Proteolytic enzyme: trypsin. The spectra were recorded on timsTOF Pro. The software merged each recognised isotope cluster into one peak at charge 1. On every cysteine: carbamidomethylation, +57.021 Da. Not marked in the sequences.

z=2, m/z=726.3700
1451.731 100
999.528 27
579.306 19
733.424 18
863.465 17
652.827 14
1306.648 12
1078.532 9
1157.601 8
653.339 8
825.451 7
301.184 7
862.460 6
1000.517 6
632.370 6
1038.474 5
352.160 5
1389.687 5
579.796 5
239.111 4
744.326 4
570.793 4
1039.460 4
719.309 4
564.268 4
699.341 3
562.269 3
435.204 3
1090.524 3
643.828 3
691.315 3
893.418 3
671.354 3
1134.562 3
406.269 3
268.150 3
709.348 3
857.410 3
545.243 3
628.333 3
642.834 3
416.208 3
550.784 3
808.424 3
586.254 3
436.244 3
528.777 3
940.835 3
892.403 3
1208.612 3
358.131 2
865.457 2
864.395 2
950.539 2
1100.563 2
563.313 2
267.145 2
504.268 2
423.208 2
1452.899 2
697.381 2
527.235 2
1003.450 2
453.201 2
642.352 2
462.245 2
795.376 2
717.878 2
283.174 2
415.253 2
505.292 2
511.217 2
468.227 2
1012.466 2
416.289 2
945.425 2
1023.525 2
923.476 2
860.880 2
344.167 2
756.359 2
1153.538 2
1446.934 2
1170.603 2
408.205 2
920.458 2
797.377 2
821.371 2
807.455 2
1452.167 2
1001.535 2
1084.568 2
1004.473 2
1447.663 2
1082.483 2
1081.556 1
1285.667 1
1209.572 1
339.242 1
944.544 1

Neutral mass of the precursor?
M = (m/z − 1.00728) × 2 = 1450.725 Da.

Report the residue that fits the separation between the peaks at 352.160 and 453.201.
Gap 101.041: threonine (T), residue mass 101.048.

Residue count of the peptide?
13 residues long.

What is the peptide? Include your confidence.
1. FFGTHETAFLGPK, 99%

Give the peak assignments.
267.145: a(2), 283.174: y(3)-H2O, 301.184: y(3), 352.160: b(3), 435.204: b(4)-H2O, 453.201: b(4), 550.784: y(10) 2+, 570.793: y(11)-NH3 2+, 579.306: y(11) 2+, 632.370: y(6), 643.828: y(12)-H2O 2+, 652.827: y(12) 2+, 691.315: a(6), 719.309: b(6), 733.424: y(7), 862.460: y(8), 999.528: y(9), 1038.474: b(9), 1100.563: y(10), 1157.601: y(11)

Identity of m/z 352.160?
That's b(3) at m/z 352.160, in other words the first 3 residues (FFG), charge 1+.